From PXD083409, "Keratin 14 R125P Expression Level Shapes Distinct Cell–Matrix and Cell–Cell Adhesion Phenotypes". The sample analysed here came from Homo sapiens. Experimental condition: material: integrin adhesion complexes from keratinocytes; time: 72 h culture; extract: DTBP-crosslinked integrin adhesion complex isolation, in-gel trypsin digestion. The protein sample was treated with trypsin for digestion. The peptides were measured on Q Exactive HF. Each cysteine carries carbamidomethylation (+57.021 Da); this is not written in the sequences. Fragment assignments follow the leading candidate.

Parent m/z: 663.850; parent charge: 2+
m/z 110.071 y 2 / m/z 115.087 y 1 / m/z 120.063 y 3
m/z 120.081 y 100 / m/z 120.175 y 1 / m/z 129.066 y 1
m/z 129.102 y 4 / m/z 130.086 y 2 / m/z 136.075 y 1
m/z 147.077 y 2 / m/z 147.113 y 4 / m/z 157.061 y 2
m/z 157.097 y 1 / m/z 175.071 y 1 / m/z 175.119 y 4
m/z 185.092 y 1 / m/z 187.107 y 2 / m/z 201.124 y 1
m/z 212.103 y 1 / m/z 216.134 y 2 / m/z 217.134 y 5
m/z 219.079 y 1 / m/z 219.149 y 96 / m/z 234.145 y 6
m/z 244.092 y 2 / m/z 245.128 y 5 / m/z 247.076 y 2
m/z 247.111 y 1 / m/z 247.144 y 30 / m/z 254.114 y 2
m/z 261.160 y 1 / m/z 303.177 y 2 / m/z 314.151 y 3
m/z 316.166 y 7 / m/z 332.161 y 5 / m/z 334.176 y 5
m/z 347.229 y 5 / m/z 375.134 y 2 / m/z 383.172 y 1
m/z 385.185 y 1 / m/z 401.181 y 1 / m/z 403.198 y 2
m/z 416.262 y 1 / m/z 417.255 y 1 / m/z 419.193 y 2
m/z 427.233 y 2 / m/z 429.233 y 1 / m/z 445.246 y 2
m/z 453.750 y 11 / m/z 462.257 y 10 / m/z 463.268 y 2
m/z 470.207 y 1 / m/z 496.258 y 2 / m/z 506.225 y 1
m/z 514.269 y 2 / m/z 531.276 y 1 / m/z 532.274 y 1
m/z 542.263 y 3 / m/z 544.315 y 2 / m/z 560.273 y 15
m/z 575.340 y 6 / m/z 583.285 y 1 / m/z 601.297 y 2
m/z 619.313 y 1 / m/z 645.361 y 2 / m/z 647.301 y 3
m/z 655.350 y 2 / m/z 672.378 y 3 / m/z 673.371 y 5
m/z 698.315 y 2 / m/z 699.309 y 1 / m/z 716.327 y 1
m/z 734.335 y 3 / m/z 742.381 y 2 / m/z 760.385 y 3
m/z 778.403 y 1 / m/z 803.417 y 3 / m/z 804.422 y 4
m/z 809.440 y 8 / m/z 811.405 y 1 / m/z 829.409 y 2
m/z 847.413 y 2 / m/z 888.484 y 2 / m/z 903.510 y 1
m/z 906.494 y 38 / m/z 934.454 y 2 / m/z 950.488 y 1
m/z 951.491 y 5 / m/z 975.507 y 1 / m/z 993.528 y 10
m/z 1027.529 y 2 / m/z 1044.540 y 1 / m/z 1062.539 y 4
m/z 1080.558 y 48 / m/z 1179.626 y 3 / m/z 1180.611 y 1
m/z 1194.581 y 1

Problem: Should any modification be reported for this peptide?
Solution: No, none to report.

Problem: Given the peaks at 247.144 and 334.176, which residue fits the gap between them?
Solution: Observed difference: 87.032. Matching residue: serine (S). Residue mass: 87.032.

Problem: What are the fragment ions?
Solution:
120.081 immonium F
219.149 a2
1080.558 y10
906.494 y8
247.144 b2
560.273 PFSLD internal
453.750 y8^2
462.257 y4
993.528 y9
809.440 y7
316.166 b3-18
234.145 y2
575.340 y5
334.176 b3
217.134 PF-28 internal
347.229 y3
332.161 SPF internal
245.128 PF internal
1062.539 y10-18
147.113 y1
129.102 y1-18
1179.626 y11
314.151 SPF-18 internal
403.198 b4-18
445.246 PFSL internal
888.484 y8-18
187.107 VS internal
419.193 SSPF internal
147.077 SS-28 internal
130.086 y1-17
157.061 SS-18 internal
216.134 y2-18
175.071 SS internal
157.097 SP-28 internal
201.124 SL internal
185.092 SP internal
975.507 y9-18
429.233 SLDL internal
532.274 y10-17^2

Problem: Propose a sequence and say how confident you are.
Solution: FVSSPFSLDLSK, confident, 99%